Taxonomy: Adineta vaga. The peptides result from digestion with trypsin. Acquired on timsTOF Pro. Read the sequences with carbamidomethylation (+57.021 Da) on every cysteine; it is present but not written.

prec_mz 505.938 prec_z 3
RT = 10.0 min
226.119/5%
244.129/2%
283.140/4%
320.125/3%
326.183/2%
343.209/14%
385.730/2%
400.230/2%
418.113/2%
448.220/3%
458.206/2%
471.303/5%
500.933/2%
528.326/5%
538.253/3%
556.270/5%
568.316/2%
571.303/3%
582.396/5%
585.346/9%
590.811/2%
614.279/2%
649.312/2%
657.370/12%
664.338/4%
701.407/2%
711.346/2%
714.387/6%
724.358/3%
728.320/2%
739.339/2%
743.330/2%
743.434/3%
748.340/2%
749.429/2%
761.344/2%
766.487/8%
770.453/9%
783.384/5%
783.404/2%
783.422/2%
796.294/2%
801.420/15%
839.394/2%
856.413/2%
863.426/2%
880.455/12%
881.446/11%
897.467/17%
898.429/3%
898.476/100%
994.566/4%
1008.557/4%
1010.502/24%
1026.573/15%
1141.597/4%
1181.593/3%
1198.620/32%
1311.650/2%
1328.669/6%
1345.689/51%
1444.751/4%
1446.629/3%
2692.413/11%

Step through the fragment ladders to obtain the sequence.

Charge 3+ and m/z 505.938 put the neutral mass of the precursor at 1514.792 Da.

y ladder from the C-terminus, baseline water + proton = 19.018:
y 343.209: +324.191 = an open gap
y 471.303: +128.094 = K
y 585.346: +114.043 = N
y 714.387: +129.041 = E
y 801.420: +87.033 = S
y 898.476: +97.056 = P
y 1026.573: +128.097 = K
y 1141.597: +115.024 = D
y 1198.620: +57.023 = G
y 1345.689: +147.069 = F
y 1444.751: +99.062 = V
Delta mass, final y ion to intact peptide (MH+): 71.05 = A

Reading, N- to C-terminus: AVFGDKPSENK<324.191> (unresolved stretches are given as masses).

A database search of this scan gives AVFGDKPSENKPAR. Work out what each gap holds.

Gap 324.191 -> PAR (324.191)
Peptide mass: 1514.784 Da (calculated).

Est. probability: 99%
Peak assignments: 244.129 is internal-DK; 320.125 is internal-FGD; 326.183 is y3-NH3; 343.209 is y3; 448.220 is internal-FGDK; 471.303 is y4; 556.270 is internal-PSENK; 568.316 is y5-NH3; 571.303 is y10^2; 585.346 is y5; 590.811 is y11-H2O^2; 664.338 is y12-H2O^2; 714.387 is y6; 783.404 is y7-H2O; 801.420 is y7; 880.455 is y8-H2O; 881.446 is y8-NH3; 898.476 is y8; 1008.557 is y9-H2O; 1026.573 is y9; 1141.597 is y10; 1181.593 is y11-NH3; 1198.620 is y11; 1328.669 is y12-NH3; 1345.689 is y12; 1444.751 is y13